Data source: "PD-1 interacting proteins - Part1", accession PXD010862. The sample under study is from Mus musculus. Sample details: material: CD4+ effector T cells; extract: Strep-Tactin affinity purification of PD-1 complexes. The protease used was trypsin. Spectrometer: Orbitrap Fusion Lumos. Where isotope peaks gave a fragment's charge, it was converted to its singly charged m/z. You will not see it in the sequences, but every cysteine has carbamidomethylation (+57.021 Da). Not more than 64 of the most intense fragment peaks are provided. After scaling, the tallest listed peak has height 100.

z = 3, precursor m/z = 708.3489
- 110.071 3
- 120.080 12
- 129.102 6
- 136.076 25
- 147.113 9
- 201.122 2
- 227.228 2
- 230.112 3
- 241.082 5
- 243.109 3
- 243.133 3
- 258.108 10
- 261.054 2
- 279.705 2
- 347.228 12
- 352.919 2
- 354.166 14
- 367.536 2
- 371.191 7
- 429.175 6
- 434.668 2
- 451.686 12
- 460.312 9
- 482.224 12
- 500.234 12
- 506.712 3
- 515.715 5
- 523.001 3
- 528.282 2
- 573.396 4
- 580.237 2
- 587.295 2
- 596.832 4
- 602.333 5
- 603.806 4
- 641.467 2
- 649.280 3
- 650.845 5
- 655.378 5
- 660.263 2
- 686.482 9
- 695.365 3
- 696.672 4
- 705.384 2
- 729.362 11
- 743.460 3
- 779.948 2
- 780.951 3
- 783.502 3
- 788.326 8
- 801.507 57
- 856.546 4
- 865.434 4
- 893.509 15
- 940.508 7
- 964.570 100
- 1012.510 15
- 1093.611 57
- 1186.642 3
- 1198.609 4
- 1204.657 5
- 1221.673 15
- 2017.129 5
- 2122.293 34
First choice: QEIECQNQEYS(fo)LLLSIK (confidence 0.90)
Modified residues: formylation on S11
Elemental formula: C91H147N23O33S
Precursor mass error: -0.2 ppm
Protein: Keratin, type I cytoskeletal 9 (KRT9, P35527)
Residues the ladder does not order: Q1-E2, S15-I16
Peak assignments:
ion	m/z
y1-H2O	129.10
immonium Y	136.08
y1	147.11
int LS	201.12
a2	230.11
b2-NH3	241.08
int QN	243.11
int EI	243.13
b2	258.11
y3	347.23
b3-NH3	354.17
b3	371.19
y4	460.31
b4-H2O	482.22
b4	500.23
y5	573.40
y10-H2O(2+)	602.33
b5	660.26
y6	686.48
y7-H2O	783.50
b6	788.33
y7	801.51
y8	964.57
y9	1093.61
y10	1221.67